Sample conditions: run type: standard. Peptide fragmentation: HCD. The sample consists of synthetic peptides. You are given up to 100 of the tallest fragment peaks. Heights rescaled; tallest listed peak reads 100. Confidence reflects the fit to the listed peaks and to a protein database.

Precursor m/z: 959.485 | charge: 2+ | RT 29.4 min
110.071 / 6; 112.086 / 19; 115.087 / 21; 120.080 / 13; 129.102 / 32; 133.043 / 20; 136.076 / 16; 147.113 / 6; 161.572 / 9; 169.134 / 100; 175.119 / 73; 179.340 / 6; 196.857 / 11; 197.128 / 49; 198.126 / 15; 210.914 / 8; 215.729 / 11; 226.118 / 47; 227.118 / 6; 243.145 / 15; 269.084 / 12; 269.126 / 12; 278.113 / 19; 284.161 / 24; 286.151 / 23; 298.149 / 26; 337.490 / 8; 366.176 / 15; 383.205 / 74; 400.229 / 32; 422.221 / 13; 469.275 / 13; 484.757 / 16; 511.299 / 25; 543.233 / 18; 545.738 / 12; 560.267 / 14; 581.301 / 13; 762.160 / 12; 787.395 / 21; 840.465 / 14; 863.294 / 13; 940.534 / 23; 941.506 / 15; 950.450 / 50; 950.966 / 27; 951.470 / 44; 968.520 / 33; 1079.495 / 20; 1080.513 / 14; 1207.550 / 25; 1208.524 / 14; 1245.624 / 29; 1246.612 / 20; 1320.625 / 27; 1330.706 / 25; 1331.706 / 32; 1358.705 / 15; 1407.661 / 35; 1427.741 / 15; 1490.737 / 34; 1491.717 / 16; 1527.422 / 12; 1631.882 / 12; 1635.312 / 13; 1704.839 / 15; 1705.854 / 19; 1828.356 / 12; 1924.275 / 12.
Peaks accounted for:
175.119	y1 +R
400.229	y3 +PQ
560.267	y4 +C[Carbamidomethyl]
787.395	y6 +NL
950.450	y7 +Y
1079.495	y8 +E
1207.550	y9 +Q
1320.625	y10 +I
1407.661	y11 +S
197.128	b2 +PV
284.161	b3 +S
511.299	b5 +AR
968.520	b9
484.757	b9 2+
1245.624	b11 +YN
1358.705	b12 +L
286.151	y2-NH3
383.205	y3-NH3
543.233	y4-NH3
581.301	b6-NH3
169.134	a2
1330.706	a12
950.966	parent-NH3 2+
226.118	internal-PQ
278.113	internal-YN
112.086	R-NH3 immonium
133.043	C(cam) immonium
136.076	Y immonium
951.470	parent-NH3 2+ 13C
1331.706	a12 13C
Sequence: PVSARSIQEYNLC[Carbamidomethyl]PQR, 99%
Modifications: carbamidomethylation on C13
Explained intensity: 63%
Bonds covered: 12 of 15
Order not shown by the fragments: P1-V2, A4-R5, P14-Q15